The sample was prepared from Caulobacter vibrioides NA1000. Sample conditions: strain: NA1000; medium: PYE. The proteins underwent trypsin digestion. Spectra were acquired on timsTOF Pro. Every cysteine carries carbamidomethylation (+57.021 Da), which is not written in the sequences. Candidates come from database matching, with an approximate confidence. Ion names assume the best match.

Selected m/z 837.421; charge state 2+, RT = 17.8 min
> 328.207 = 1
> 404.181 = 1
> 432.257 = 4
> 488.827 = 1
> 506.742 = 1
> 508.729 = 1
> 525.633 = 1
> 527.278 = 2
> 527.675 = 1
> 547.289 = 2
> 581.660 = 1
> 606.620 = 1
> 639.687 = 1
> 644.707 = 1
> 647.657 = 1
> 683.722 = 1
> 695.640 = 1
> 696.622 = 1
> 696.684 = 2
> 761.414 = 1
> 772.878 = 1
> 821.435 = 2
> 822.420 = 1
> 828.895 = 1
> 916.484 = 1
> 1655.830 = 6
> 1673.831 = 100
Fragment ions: y4 432.257; y5 547.289; precursor-NH3^2 828.895; precursor 1673.831
Likeliest peptide: LHGAAYVSDRGDVSAR
How sure: low
Neutral mass: 1672.827 Da